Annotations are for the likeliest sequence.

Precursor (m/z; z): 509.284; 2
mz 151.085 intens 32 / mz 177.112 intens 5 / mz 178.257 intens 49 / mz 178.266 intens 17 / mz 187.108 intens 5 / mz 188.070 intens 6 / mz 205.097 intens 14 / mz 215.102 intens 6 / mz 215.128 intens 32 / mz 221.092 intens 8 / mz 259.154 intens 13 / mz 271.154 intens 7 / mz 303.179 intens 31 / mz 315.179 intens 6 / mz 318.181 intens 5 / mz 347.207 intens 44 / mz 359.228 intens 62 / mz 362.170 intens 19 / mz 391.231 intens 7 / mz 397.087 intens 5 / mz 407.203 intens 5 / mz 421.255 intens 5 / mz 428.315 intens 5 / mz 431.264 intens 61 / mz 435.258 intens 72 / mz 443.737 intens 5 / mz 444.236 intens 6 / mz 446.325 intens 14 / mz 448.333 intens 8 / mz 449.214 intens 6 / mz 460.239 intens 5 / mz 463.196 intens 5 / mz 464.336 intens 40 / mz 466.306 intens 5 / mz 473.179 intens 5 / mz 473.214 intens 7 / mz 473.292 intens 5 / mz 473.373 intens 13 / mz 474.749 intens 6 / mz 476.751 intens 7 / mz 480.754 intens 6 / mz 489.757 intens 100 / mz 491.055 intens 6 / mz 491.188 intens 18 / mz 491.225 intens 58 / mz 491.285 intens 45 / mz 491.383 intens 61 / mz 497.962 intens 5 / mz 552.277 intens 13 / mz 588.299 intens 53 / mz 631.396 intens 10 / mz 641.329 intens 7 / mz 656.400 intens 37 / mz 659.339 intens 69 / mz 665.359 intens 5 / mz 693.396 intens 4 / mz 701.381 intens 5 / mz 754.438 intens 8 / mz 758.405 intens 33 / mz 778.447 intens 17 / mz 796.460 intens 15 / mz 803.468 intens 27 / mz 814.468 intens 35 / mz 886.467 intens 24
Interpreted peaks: 359.228 = y3 +VQL | 656.400 = y6 +PTV | 803.468 = y7 +F | 215.102 = b2 +DV | 362.170 = b3 +F | 659.339 = b6 +PTV | 758.405 = b7 +V | 886.467 = b8 +Q | 641.329 = b6-18 | 187.108 = a2
Putative IDs:
  DVFPTVVQL (confident, 99%)
PTMs: none
Chemical formula: C48H76N10O14
Cleavages seen: 5 of 8
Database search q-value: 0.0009
Protein match: Arylsulfatase D (ARSD, P51689)
Species: Homo sapiens

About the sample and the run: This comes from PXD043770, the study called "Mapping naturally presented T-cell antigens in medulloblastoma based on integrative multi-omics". The sample was sourced from Homo sapiens. Immunopeptidomics atlas of medulloblastoma: HLA class I and class II peptides were immunoprecipitated from tumors of patients and sequenced by LC-MS/MS to find tumor-associated antigens, compared against a benign immunopeptidome database and integrated with transcriptomic and epigenetic data. Each tumor gives HLA class I and, for some, class II eluates, often with repeated injections. Conditions of this sample: material: brain tumor tissue; clinical group: medulloblastoma; extract: HLA class I immunoprecipitation (W6/32). No protease digestion was performed before the peptides were measured. Instrument = Orbitrap Fusion Lumos; fragmentation = CID.